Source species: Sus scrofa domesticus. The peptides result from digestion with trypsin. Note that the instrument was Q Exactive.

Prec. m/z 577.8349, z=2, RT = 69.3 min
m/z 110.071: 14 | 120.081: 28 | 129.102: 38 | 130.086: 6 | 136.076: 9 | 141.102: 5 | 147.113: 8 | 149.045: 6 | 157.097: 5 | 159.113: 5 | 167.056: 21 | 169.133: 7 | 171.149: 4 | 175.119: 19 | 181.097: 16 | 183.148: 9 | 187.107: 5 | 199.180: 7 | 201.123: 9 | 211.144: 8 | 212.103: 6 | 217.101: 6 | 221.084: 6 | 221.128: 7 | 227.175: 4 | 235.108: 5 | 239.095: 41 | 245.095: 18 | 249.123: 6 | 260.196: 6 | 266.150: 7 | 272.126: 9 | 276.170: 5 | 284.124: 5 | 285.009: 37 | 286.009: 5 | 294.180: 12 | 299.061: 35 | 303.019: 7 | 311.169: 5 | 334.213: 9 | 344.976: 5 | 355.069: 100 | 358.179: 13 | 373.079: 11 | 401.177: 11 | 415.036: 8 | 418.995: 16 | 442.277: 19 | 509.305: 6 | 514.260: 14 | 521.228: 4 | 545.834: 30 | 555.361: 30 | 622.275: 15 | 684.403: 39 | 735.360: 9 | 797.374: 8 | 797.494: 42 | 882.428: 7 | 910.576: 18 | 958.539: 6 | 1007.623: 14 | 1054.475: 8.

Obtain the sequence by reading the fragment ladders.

The neutral mass is 1153.655 Da for the 2+ precursor at m/z 577.8349.

y series | from C-terminus | start H2O + H+ (19.018):
y1 175.119: +156.101 = R
y(n) 442.277: +267.158 = an unread stretch
y(n) 555.361: +113.084 = L/I
y(n) 684.403: +129.042 = E
y(n) 797.494: +113.091 = L/I
y(n) 910.576: +113.082 = L/I
y(n) 1007.623: +97.047 = P
The whole peptide (MH+) lies 147.04 above the last y ion, matching M(+15.99)

Reading the b ions from the N-terminus, with a proton (1.007) as the start:
b2 245.095: +244.088 = tentatively D + E, or M(+15.99) + P, order unknown
b3 358.179: +113.084 = L/I

Reading, N- to C-terminus: M[Oxidation]PLLEL[267.158 Da]R (unresolved stretches are given as masses). Mass does not tell L from I, so L stands for either.

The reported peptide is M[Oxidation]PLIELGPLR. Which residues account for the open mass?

- GPL: calculated 267.158, observed 267.158
The whole peptide comes to 1153.653 Da, against 1153.655 measured.

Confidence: very strong, 99%
What each peak is:
mz,ion
175.119,y1 +R
442.277,y4 +GPL
555.361,y5 +L
684.403,y6 +E
797.494,y7 +I
910.576,y8 +L
1007.623,y9 +P
245.095,b2 +M[Oxidation]P
358.179,b3 +L
181.097,b2-CH4SO
294.180,b3-CH4SO
217.101,a2
545.834,prec-CH4SO++